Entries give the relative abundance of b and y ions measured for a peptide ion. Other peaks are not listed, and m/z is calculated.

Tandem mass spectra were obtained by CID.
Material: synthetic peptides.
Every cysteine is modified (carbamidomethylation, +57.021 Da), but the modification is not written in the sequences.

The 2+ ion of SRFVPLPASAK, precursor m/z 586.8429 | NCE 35
1026.57 / 3101 [b(10)]
955.54 / 1801 [b(9)]
929.55 / 1100 [y(9)]
868.50 / 2400 [b(8)]
797.47 / 200 [b(7)]
782.48 / 500 [y(8)]
700.41 / 10000 [b(6)]
683.41 / 3301 [y(7)]
543.33 / 200 [y(10)²⁺]
490.28 / 2900 [b(4)]
478.27 / 400 [b(9)²⁺]
473.27 / 5200 [y(5)]
434.76 / 700 [b(8)²⁺]
399.24 / 1300 [b(7)²⁺]
391.21 / 400 [b(3)]
376.22 / 300 [y(4)]
350.71 / 200 [b(6)²⁺]
342.21 / 100 [y(7)²⁺]
305.18 / 1400 [y(3)]
294.17 / 100 [b(5)²⁺]
244.14 / 500 [b(2)]
218.15 / 600 [y(2)]

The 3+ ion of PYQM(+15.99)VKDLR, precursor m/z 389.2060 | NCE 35
763.38 / 125 [b(6)]
635.29 / 375 [b(5)]
630.39 / 125 [y(5)]
536.22 / 500 [b(4)]
534.78 / 7373 [y(8)²⁺]
531.32 / 375 [y(4)]
453.25 / 1625 [y(7)²⁺]
439.71 / 6250 [b(7)²⁺]
403.23 / 875 [y(3)]
288.20 / 10000 [y(2)]
261.12 / 750 [b(2)]
175.12 / 250 [y(1)]

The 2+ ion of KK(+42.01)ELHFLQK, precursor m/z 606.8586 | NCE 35
1084.61 / 5000 [y(8)]
1066.60 / 3899 [b(8)]
938.55 / 7202 [b(7)]
914.51 / 3501 [y(7)]
825.46 / 2700 [b(6)]
785.47 / 2300 [y(6)]
678.39 / 3301 [b(5)]
672.38 / 2300 [y(5)]
542.81 / 10000 [y(8)²⁺]
541.33 / 1000 [b(4)]
535.32 / 2900 [y(4)]
533.81 / 6001 [b(8)²⁺]
469.78 / 1100 [b(7)²⁺]
428.25 / 600 [b(3)]
413.23 / 1300 [b(6)²⁺]
393.24 / 100 [y(6)²⁺]
388.26 / 1801 [y(3)]
339.70 / 600 [b(5)²⁺]
336.70 / 300 [y(5)²⁺]
299.21 / 800 [b(2)]
275.17 / 800 [y(2)]
271.17 / 100 [b(4)²⁺]

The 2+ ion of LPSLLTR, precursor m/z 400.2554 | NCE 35
686.42 / 1200 [y(6)]
589.37 / 3601 [y(5)]
524.34 / 100 [b(5)]
502.33 / 600 [y(4)]
411.26 / 200 [b(4)]
389.25 / 1200 [y(3)]
343.71 / 10000 [y(6)²⁺]
298.18 / 300 [b(3)]
295.19 / 200 [y(5)²⁺]
276.17 / 400 [y(2)]
211.14 / 1400 [b(2)]

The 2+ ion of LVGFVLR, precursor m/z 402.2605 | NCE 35
690.43 / 200 [y(6)]
629.40 / 100 [b(6)]
591.36 / 10000 [y(5)]
534.34 / 200 [y(4)]
516.32 / 100 [b(5)]
417.25 / 200 [b(4)]
387.27 / 600 [y(3)]
345.72 / 100 [y(6)²⁺]
288.20 / 200 [y(2)]
270.18 / 200 [b(3)]
213.16 / 3501 [b(2)]
175.12 / 200 [y(1)]

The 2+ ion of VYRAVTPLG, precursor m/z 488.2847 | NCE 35
713.43 / 400 [y(7)]
690.39 / 6299 [b(6)]
589.35 / 3501 [b(5)]
557.33 / 100 [y(6)]
450.77 / 10000 [b(8)²⁺]
419.24 / 300 [b(3)]
394.23 / 2600 [b(7)²⁺]
387.22 / 3201 [y(4)]
286.18 / 4299 [y(3)]
263.14 / 100 [b(2)]
189.12 / 100 [y(2)]

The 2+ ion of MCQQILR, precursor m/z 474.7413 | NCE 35
817.43 / 2300 [y(6)]
774.36 / 1100 [b(6)]
661.28 / 1000 [b(5)]
657.40 / 10000 [y(5)]
548.20 / 600 [b(4)]
529.35 / 2200 [y(4)]
420.14 / 800 [b(3)]
409.22 / 3799 [y(6)²⁺]
401.29 / 1500 [y(3)]
329.21 / 200 [y(5)²⁺]
292.08 / 3601 [b(2)]
288.20 / 2300 [y(2)]
175.12 / 1300 [y(1)]

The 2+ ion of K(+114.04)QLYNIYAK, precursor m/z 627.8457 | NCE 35
1108.58 / 1500 [b(8)]
1037.54 / 1600 [b(7)]
1012.55 / 1300 [y(8)]
884.49 / 10000 [y(7)]
874.48 / 2300 [b(6)]
771.40 / 5498 [y(6)]
761.39 / 600 [b(5)]
647.35 / 1000 [b(4)]
608.34 / 2500 [y(5)]
554.79 / 200 [b(8)²⁺]
519.27 / 200 [b(7)²⁺]
506.78 / 100 [y(8)²⁺]
494.30 / 1000 [y(4)]
484.29 / 2900 [b(3)]
381.21 / 2400 [y(3)]
371.20 / 1801 [b(2)]
218.15 / 600 [y(2)]

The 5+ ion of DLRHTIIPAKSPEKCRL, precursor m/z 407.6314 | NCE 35
849.49 / 471 [b(7)]
802.42 / 118 [y(6)]
736.41 / 471 [b(6)]
706.41 / 235 [y(12)²⁺]
705.37 / 235 [y(5)]
649.87 / 706 [y(11)²⁺]
623.33 / 235 [b(5)]
593.32 / 1882 [y(10)²⁺]
582.98 / 118 [b(15)³⁺]
576.33 / 1412 [y(4)]
573.34 / 471 [b(10)²⁺]
544.80 / 1177 [y(9)²⁺]
529.64 / 235 [b(14)³⁺]
522.28 / 706 [b(4)]
509.30 / 3293 [b(9)²⁺]
504.96 / 941 [y(13)³⁺]
486.94 / 588 [b(13)³⁺]
473.78 / 706 [b(8)²⁺]
448.23 / 2942 [y(3)]
445.23 / 5410 [y(7)²⁺]
443.93 / 353 [b(12)³⁺]
433.58 / 1647 [y(11)³⁺]
425.25 / 2118 [b(7)²⁺]
411.58 / 353 [b(11)³⁺]
401.72 / 353 [y(6)²⁺]
395.89 / 2705 [y(10)³⁺]
385.22 / 10000 [b(3)]
382.56 / 235 [b(10)³⁺]
368.71 / 823 [b(6)²⁺]
363.53 / 235 [y(9)³⁺]
353.19 / 471 [y(5)²⁺]
339.86 / 353 [y(8)³⁺]
312.17 / 471 [b(5)²⁺]
297.16 / 2235 [y(7)³⁺]
288.67 / 1177 [y(4)²⁺]
288.20 / 353 [y(2)]
268.15 / 588 [y(6)³⁺]
261.64 / 823 [b(4)²⁺]
229.12 / 118 [b(2)]
224.62 / 471 [y(3)²⁺]
132.10 / 235 [y(1)]

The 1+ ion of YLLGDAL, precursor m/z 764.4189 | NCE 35
633.32 / 10000 [b(6)]
601.36 / 400 [y(6)]
562.29 / 4800 [b(5)]
488.27 / 5898 [y(5)]
447.26 / 700 [b(4)]
390.24 / 1000 [b(3)]
375.19 / 400 [y(4)]
318.17 / 100 [y(3)]
277.15 / 1400 [b(2)]

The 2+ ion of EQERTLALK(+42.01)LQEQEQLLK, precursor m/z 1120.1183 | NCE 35
1980.04 / 400 [b(16)]
1866.96 / 600 [b(15)]
1738.90 / 1000 [b(14)]
1696.98 / 300 [y(14)]
1609.85 / 700 [b(13)]
1595.94 / 200 [y(13)]
1482.85 / 800 [y(12)]
1481.80 / 1200 [b(12)]
1411.82 / 600 [y(11)]
1352.75 / 1200 [b(11)]
1298.73 / 1100 [y(10)]
1224.69 / 1801 [b(10)]
1128.63 / 1700 [y(9)]
1111.61 / 10000 [b(9)]
1055.60 / 800 [y(17)²⁺]
1047.07 / 1000 [b(17)²⁺]
1015.54 / 700 [y(8)]
991.57 / 500 [y(16)²⁺]
990.52 / 500 [b(16)²⁺]
941.51 / 2300 [b(8)]
933.98 / 400 [b(15)²⁺]
927.05 / 1200 [y(15)²⁺]
887.48 / 500 [y(7)]
869.95 / 600 [b(14)²⁺]
849.00 / 300 [y(14)²⁺]
828.42 / 1000 [b(7)]
805.43 / 100 [b(13)²⁺]
798.47 / 300 [y(13)²⁺]
758.44 / 600 [y(6)]
757.38 / 500 [b(6)]
741.93 / 100 [y(12)²⁺]
741.40 / 300 [b(12)²⁺]
706.41 / 100 [y(11)²⁺]
644.30 / 300 [b(5)]
630.38 / 400 [y(5)]
612.85 / 300 [b(10)²⁺]
543.25 / 300 [b(4)]
501.34 / 400 [y(4)]
387.15 / 100 [b(3)]
373.28 / 100 [y(3)]

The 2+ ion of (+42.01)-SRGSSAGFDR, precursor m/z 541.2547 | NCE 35
952.46 / 200 [y(9)]
907.39 / 10000 [b(9)]
796.36 / 4099 [y(8)]
792.36 / 2400 [b(8)]
739.34 / 1000 [y(7)]
652.30 / 1500 [y(6)]
645.30 / 1500 [b(7)]
588.27 / 1500 [b(6)]
565.27 / 1300 [y(5)]
517.24 / 6299 [b(5)]
494.24 / 2300 [y(4)]
476.73 / 1600 [y(9)²⁺]
454.20 / 400 [b(9)²⁺]
437.21 / 500 [y(3)]
430.20 / 500 [b(4)]
398.68 / 300 [y(8)²⁺]
396.69 / 100 [b(8)²⁺]
370.17 / 200 [y(7)²⁺]
343.17 / 300 [b(3)]
326.66 / 500 [y(6)²⁺]
323.15 / 100 [b(7)²⁺]
290.15 / 600 [y(2)]
286.15 / 1400 [b(2)]
175.12 / 3501 [y(1)]

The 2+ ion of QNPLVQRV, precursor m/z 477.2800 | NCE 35
711.45 / 8335 [y(6)]
501.31 / 4443 [y(4)]
453.25 / 555 [b(4)]
418.74 / 3333 [b(7)²⁺]
402.25 / 10000 [y(3)]
356.23 / 7778 [y(6)²⁺]
274.19 / 2222 [y(2)]
243.11 / 3333 [b(2)]

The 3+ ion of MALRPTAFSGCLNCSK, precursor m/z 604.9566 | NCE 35
1192.56 / 300 [b(11)]
1072.46 / 300 [y(9)]
1032.53 / 800 [b(10)]
975.51 / 1700 [b(9)]
925.39 / 3201 [y(8)]
888.48 / 3601 [b(8)]
841.41 / 3999 [y(15)²⁺]
838.35 / 5098 [y(7)]
833.88 / 1899 [b(15)²⁺]
805.89 / 5801 [y(14)²⁺]
790.36 / 2800 [b(14)²⁺]
781.33 / 4199 [y(6)]
749.35 / 800 [y(13)²⁺]
741.41 / 3101 [b(7)]
710.35 / 2500 [b(13)²⁺]
671.30 / 1100 [y(12)²⁺]
670.37 / 300 [b(6)]
653.33 / 6401 [b(12)²⁺]
622.77 / 1700 [y(11)²⁺]
621.30 / 5200 [y(5)]
596.78 / 2200 [b(11)²⁺]
572.25 / 300 [y(10)²⁺]
569.32 / 1300 [b(5)]
536.73 / 1801 [y(9)²⁺]
516.77 / 3701 [b(10)²⁺]
508.22 / 10000 [y(4)]
488.26 / 5098 [b(9)²⁺]
472.27 / 800 [b(4)]
463.20 / 5698 [y(8)²⁺]
444.74 / 6499 [b(8)²⁺]
419.68 / 3000 [y(7)²⁺]
394.18 / 1500 [y(3)]
391.17 / 2000 [y(6)²⁺]
371.21 / 500 [b(7)²⁺]
316.17 / 100 [b(3)]
311.15 / 200 [y(5)²⁺]
234.14 / 500 [y(2)]
203.08 / 400 [b(2)]